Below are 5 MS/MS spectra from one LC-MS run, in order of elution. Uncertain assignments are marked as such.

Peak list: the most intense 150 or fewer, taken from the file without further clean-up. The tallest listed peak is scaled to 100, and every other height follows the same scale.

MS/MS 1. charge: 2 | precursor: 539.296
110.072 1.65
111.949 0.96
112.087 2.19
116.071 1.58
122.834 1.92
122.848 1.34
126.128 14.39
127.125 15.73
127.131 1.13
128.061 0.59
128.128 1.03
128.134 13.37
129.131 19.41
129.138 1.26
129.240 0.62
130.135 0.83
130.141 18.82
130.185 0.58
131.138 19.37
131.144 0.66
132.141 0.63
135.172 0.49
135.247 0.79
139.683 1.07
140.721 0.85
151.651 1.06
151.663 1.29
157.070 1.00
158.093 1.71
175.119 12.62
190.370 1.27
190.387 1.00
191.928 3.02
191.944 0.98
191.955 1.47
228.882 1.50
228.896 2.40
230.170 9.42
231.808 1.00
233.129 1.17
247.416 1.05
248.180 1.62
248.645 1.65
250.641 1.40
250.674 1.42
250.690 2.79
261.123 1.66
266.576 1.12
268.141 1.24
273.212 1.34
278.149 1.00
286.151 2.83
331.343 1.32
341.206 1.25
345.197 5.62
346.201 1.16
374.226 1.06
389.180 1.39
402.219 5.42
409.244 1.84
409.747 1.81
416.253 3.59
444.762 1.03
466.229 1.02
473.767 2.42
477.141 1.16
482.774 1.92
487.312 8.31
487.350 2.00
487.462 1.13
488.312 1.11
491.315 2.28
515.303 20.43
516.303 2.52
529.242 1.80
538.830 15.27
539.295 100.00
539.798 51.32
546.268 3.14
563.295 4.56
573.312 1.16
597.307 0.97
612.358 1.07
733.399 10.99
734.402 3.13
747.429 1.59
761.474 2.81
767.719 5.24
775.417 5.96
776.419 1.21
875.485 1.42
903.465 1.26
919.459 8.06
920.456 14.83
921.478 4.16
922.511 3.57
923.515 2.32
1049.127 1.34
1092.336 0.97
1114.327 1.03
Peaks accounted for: 175.119 [y1], 563.295 [y4], 733.399 [y6], 345.197 [b1], 402.219 [b2], 515.303 [b3], 612.358 [b4], 775.417 [b5], 158.093 [y1-NH3], 286.151 [y2-NH3], 546.268 [y4-NH3], 374.226 [a2], 487.312 [a3], 747.429 [a5], 539.295 [parent^2], 233.129 [internal PY-CO], 261.123 [internal PY], 389.180 [internal PYQ], 112.087 [imm. R-NH3], 230.170 [whole tag], 126.128 [reporter ion], 127.125 [reporter ion], 127.131 [reporter ion], 128.128 [reporter ion], 128.134 [reporter ion], 129.131 [reporter ion], 129.138 [reporter ion], 130.135 [reporter ion], 130.141 [reporter ion], 131.138 [reporter ion], 131.144 [reporter ion], 132.141 [reporter ion+i], 346.201 [b1+i], 488.312 [a3+i], 516.303 [b3+i], 539.798 [parent^2+i], 734.402 [y6+i], 776.419 [b5+i]
Hits:
- [TMT6plex]-DGIPYQR, 0.85
Modified residues: a TMT 6/10/11-plex tag on the N-terminus; Formula: C45[13C]4H77N12[15N]O14; Calculated mass: 1076.5817 Da; Order not fixed by the main ion series: none

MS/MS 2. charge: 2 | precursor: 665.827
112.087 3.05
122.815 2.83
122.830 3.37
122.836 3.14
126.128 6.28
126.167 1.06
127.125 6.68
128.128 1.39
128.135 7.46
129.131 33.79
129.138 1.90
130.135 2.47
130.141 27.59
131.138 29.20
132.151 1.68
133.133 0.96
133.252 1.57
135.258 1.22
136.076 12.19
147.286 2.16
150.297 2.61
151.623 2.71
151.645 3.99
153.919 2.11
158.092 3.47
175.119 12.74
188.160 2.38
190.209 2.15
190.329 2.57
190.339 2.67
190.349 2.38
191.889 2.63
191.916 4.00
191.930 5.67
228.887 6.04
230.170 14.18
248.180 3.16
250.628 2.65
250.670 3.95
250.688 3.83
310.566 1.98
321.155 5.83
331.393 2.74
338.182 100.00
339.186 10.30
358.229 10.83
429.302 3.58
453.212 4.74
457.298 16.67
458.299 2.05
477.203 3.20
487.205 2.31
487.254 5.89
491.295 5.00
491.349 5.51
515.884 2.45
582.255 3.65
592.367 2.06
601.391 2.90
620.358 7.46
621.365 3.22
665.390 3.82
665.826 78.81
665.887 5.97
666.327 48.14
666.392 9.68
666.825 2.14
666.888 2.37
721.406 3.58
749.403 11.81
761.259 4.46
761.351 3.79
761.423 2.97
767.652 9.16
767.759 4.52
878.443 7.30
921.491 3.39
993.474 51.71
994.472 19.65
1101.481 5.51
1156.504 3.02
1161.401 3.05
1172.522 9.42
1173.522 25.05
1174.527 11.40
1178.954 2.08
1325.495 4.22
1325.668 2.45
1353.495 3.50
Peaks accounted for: 175.119 [y1], 338.182 [y2], 453.212 [y3], 582.255 [y4], 358.229 [b2], 457.298 [b3], 620.358 [b4], 749.403 [b5], 878.443 [b6], 993.474 [b7], 158.092 [y1-NH3], 321.155 [y2-NH3], 429.302 [a3], 592.367 [a4], 721.406 [a5], 665.826 [parent^2], 112.087 [imm. R-NH3], 136.076 [imm. Y], 230.170 [whole tag], 126.128 [reporter ion], 127.125 [reporter ion], 128.128 [reporter ion], 128.135 [reporter ion], 129.131 [reporter ion], 129.138 [reporter ion], 130.135 [reporter ion], 130.141 [reporter ion], 131.138 [reporter ion], 339.186 [y2+i], 458.299 [b3+i], 621.365 [b4+i], 666.327 [parent^2+i], 666.825 [parent^2+2i], 994.472 [b7+i]
Hits:
- [TMT6plex]-GAVYEEDYR, 0.95
Modified residues: a TMT 6/10/11-plex tag on the N-terminus; Formula: C56[13C]4H88N13[15N]O20; Calculated mass: 1329.6404 Da; Order not fixed by the main ion series: G1-A2

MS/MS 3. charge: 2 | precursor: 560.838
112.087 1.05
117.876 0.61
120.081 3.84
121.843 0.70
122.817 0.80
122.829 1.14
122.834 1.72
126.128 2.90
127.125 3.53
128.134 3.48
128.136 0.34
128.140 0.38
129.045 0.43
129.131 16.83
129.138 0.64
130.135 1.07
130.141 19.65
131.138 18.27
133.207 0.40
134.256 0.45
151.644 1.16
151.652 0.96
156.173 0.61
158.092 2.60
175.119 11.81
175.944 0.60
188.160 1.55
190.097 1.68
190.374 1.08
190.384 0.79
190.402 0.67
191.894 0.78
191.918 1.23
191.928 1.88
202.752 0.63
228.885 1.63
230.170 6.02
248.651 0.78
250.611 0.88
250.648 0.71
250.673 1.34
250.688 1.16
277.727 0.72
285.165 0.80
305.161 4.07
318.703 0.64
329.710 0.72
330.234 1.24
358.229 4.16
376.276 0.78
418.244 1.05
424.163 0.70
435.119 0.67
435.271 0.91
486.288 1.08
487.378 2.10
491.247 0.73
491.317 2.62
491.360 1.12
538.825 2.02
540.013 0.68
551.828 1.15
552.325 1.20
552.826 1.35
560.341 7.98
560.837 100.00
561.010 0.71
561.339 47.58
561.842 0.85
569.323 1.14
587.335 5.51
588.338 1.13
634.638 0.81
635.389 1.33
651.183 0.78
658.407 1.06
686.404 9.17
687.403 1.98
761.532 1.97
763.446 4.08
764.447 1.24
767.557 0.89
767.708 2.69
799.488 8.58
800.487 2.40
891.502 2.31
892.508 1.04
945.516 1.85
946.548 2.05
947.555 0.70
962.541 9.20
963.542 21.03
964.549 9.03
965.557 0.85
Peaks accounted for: 175.119 [y1], 435.271 [y3], 635.389 [y5], 763.446 [y6], 358.229 [b1], 486.288 [b2], 587.335 [b3], 686.404 [b4], 799.488 [b5], 946.548 [b6], 158.092 [y1-NH3], 305.161 [y2-NH3], 418.244 [y3-NH3], 569.323 [b3-H2O], 330.234 [a1], 658.407 [a4], 551.828 [parent-H2O^2], 552.325 [parent-NH3^2], 560.837 [parent^2], 112.087 [imm. R-NH3], 120.081 [imm. F], 230.170 [whole tag], 126.128 [reporter ion], 127.125 [reporter ion], 128.134 [reporter ion], 128.136 [reporter ion], 128.140 [reporter ion], 129.131 [reporter ion], 129.138 [reporter ion], 130.135 [reporter ion], 130.141 [reporter ion], 131.138 [reporter ion], 552.826 [parent-NH3^2+i], 561.339 [parent^2+i], 561.842 [parent^2+2i], 588.338 [b3+i], 687.403 [b4+i], 764.447 [y6+i], 800.487 [b5+i], 947.555 [b6+i]
Hits:
- [TMT6plex]-QQTVLFR, 0.80

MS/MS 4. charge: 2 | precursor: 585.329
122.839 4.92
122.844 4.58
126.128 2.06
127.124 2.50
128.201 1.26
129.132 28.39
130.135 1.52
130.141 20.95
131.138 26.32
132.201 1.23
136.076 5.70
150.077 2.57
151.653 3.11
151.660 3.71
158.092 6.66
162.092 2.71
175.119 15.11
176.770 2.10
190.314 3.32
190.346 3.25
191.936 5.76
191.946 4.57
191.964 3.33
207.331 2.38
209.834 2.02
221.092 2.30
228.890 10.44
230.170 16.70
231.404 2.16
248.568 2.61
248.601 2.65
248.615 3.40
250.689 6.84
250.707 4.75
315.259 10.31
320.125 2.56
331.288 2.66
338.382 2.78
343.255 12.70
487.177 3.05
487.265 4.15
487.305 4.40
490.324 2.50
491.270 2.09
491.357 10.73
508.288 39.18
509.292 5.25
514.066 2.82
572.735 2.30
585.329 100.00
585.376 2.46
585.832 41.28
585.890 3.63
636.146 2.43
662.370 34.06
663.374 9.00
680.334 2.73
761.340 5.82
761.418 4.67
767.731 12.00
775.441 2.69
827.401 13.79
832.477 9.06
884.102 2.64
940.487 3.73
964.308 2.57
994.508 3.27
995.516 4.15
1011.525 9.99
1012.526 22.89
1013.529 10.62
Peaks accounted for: 175.119 [y1], 508.288 [y4], 680.334 [y6], 827.401 [y7], 343.255 [b1], 490.324 [b2], 662.370 [b4], 832.477 [b6], 158.092 [y1-NH3], 315.259 [a1], 585.329 [parent^2], 221.092 [internal GY], 320.125 [internal FGD], 136.076 [imm. Y], 230.170 [whole tag], 126.128 [reporter ion], 127.124 [reporter ion], 129.132 [reporter ion], 130.135 [reporter ion], 130.141 [reporter ion], 131.138 [reporter ion], 509.292 [y4+i], 585.832 [parent^2+i], 663.374 [b4+i]
Hits:
- [TMT6plex]-IFGDIGYR, 0.90
Modified residues: a TMT 6/10/11-plex tag on the N-terminus; Formula: C52[13C]4H85N12[15N]O14; Calculated mass: 1168.6443 Da; Order not fixed by the main ion series: G3-D4, I5-G6

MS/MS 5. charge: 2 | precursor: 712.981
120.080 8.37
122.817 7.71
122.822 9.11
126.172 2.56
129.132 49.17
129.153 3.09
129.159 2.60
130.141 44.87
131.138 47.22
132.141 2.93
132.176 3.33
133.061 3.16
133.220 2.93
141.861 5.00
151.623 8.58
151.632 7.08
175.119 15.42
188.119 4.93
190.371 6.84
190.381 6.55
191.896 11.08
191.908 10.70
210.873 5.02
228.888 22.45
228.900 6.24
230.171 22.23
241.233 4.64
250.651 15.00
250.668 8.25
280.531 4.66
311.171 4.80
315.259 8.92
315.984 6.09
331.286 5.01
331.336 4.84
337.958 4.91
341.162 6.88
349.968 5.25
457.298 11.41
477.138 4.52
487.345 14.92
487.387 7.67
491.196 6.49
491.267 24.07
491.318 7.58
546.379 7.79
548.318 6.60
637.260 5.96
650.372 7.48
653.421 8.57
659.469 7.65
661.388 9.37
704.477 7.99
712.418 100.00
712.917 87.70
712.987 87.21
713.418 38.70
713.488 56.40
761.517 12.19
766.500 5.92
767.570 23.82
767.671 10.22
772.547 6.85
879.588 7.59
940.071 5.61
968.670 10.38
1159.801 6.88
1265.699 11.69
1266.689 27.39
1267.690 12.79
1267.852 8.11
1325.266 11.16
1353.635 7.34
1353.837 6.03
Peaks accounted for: 546.379 [y3], 659.469 [y4], 772.547 [y5], 968.670 [y7], 457.298 [b2], 653.421 [b4], 766.500 [b5], 879.588 [b6], 315.259 [a1], 704.477 [parent-NH3^2], 712.987 [parent^2], 230.171 [whole tag], 129.132 [reporter ion], 130.141 [reporter ion], 131.138 [reporter ion], 132.141 [reporter ion+i], 713.488 [parent^2+i]
Hits:
- [TMT6plex]-INPVIILGK[TMT6plex], 0.45

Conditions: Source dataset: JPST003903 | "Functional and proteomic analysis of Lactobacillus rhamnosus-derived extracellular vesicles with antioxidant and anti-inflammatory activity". This one is from Lacticaseibacillus rhamnosus. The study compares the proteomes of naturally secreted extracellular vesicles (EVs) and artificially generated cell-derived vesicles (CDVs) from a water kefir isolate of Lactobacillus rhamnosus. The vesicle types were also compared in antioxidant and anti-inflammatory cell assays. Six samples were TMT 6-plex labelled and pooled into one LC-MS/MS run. Recorded for this sample: strain: BS-Pro-8 (KCTC 15876BP); material: bacterial vesicles (extracellular vesicles and cell-derived vesicles, pooled); method: TMT 6-plex, nano-LC C18, Orbitrap Exploris 480; tmt channels: extracellular vesicles and cell-derived vesicles. Digestion of the proteins employed trypsin. The data were collected using HCD fragmentation.